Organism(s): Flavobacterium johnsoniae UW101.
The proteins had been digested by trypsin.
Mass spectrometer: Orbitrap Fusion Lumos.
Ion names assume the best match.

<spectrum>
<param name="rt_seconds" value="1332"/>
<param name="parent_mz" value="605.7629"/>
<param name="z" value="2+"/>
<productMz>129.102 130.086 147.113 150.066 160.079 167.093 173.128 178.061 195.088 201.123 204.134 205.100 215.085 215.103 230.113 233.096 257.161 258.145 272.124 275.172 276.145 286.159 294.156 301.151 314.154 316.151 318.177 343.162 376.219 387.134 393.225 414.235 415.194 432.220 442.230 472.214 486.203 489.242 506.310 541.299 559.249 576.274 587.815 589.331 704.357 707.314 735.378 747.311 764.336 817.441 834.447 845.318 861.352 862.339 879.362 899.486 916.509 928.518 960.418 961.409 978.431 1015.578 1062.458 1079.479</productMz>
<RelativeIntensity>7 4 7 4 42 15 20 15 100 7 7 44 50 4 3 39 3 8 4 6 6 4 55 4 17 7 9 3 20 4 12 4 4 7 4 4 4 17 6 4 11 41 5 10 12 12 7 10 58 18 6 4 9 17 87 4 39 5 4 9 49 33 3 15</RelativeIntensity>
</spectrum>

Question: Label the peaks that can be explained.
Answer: y(9) = 879.362, y(8) = 764.336, b(2)-H2O = 215.085, y(10) = 978.431, a(2) = 205.100, y(6) = 576.274, b(2) = 233.096, internal-TV-CO = 173.128, y(5) = 489.242, y(9)-NH3 = 862.339, b(3)-H2O = 314.154, y(11) = 1079.479, y(7) = 707.314, y(6)-NH3 = 559.249, y(8)-NH3 = 747.311, y(3) = 318.177, y(10)-NH3 = 961.409, y(9)-H2O = 861.352, y(1)-H2O = 129.102, y(1) = 147.113, internal-TV = 201.123, internal-TVD = 316.151, y(4) = 432.220, y(2) = 204.134, y(1)-NH3 = 130.086, internal-VD = 215.103, y(10)-H2O = 960.418, y(4)-NH3 = 415.194, y(3)-NH3 = 301.151, b(5)-H2O = 486.203, y(5)-NH3 = 472.214, internal-VDG = 272.124, y(11)-NH3 = 1062.458

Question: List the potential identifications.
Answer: MTVDGMSGNNGK
Match confidence: 0.99
Other candidates: n/a

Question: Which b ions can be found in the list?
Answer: b2.